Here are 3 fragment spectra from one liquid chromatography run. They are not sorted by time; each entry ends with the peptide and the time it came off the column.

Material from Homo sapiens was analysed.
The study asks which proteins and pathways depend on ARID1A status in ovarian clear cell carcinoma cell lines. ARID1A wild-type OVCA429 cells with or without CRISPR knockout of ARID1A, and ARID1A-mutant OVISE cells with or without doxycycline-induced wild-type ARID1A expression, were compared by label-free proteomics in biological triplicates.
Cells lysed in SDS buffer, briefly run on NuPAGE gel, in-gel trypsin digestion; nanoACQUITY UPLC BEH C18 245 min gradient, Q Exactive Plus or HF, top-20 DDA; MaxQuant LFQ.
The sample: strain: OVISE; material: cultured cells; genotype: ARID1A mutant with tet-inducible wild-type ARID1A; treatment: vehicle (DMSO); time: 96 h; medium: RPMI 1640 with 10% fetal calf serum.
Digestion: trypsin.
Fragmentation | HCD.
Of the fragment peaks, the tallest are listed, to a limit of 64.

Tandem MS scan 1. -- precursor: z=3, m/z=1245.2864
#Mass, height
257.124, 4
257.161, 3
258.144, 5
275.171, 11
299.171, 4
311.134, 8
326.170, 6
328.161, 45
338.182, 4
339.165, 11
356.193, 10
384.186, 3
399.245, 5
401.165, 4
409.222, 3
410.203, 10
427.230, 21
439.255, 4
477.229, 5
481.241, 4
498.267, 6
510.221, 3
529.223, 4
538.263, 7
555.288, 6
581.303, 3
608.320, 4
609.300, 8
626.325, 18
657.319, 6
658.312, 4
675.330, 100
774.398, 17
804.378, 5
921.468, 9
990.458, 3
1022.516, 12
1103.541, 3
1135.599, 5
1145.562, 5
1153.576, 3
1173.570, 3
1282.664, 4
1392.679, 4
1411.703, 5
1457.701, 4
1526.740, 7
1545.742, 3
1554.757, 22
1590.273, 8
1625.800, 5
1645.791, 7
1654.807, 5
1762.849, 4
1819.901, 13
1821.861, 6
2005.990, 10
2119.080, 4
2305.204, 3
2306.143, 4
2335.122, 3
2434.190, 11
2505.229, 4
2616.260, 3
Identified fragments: 275.171 is y2, 477.229 is y4, 675.330 is y6, 774.398 is y7, 921.468 is y8, 1022.516 is y9, 1135.599 is y10, 1282.664 is y11, 1411.703 is y12, 1526.740 is y13, 1625.800 is y14, 1762.849 is y15, 1819.901 is y16, 2005.990 is y18, 2119.080 is y19, 1554.757 is y27++, 1590.273 is y28++, 328.161 is b3, 427.230 is b4, 555.288 is b5, 626.325 is b6, 257.161 is y2-H2O, 258.144 is y2-NH3, 657.319 is y6-H2O, 1545.742 is y27-H2O++, 1645.791 is y29-NH3++, 311.134 is b3-NH3, 409.222 is b4-H2O, 410.203 is b4-NH3, 538.263 is b5-NH3, 608.320 is b6-H2O, 609.300 is b6-NH3, 2434.190 is b22-H2O, 257.124 is internal QQ, 299.171 is internal VQA, 326.170 is internal PVE, 356.193 is internal QQV, 401.165 is internal PTSD, 439.255 is internal PVEL, 529.223 is internal PTSDQ
First choice: AQQVQAPVELYSDWLSVGHVDEFLTFVPTSDQK
Chance of being right: 99%
Other contenders: none close
RT: 246.5 min

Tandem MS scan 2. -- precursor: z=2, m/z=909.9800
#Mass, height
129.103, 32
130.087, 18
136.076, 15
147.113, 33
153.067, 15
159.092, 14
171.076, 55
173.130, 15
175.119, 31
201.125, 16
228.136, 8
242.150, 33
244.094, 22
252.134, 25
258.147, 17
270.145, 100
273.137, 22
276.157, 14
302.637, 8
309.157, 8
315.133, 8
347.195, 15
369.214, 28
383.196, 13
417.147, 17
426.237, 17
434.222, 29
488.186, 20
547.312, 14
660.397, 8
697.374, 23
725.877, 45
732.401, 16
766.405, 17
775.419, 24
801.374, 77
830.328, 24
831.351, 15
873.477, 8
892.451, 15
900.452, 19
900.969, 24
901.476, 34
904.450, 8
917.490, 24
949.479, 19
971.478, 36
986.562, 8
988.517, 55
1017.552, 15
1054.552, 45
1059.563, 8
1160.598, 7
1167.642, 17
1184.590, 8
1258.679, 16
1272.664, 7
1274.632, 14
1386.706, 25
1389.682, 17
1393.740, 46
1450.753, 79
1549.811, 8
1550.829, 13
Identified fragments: 147.113 is y1, 276.157 is y2, 347.195 is y3, 434.222 is y4, 547.312 is y5, 660.397 is y6, 917.490 is y8, 1054.552 is y9, 1167.642 is y10, 1393.740 is y12, 697.374 is y12++, 1450.753 is y13, 725.877 is y13++, 1549.811 is y14, 775.419 is y14++, 171.076 is b2, 270.145 is b3, 369.214 is b4, 426.237 is b5, 1272.664 is b12, 129.103 is y1-H2O, 130.087 is y1-NH3, 258.147 is y2-H2O, 900.452 is y8-NH3, 766.405 is y14-H2O++, 153.067 is b2-H2O, 252.134 is b3-H2O, 242.150 is a3, 900.969 is prec-H2O++, 901.476 is prec-NH3++, 173.130 is internal LS-CO, 201.125 is internal LS, 383.196 is internal VGPE
First choice: [+42.0106]-AGVVGPELHEQLLSAEK
Chance of being right: 99%
Other contenders: none close
RT: 116.9 min

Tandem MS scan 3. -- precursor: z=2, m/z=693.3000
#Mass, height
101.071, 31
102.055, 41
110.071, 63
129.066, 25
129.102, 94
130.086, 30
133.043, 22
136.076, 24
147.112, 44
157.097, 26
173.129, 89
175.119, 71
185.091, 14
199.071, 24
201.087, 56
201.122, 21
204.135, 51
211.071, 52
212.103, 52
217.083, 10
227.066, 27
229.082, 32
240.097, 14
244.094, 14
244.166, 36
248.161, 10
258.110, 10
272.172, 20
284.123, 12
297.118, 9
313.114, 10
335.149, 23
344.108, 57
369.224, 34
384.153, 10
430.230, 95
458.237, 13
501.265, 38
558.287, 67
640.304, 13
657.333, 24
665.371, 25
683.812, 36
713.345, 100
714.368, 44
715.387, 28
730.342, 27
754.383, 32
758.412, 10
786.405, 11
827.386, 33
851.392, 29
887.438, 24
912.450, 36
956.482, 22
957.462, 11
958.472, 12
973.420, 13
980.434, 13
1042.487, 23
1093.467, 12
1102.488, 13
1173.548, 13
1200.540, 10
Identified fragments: 147.112 is y1, 204.135 is y2, 430.230 is y4, 501.265 is y5, 713.345 is y7, 827.386 is y8, 1042.487 is y10, 229.082 is b2, 344.108 is b3, 129.102 is y1-H2O, 130.086 is y1-NH3, 211.071 is b2-H2O, 201.087 is a2, 284.123 is internal PDA, 101.071 is imm(Q), 102.055 is imm(E)
First choice: [+42.0106]-DADSQNPDAPEGK
Chance of being right: 99%
Other contenders: none close
RT: 33.6 min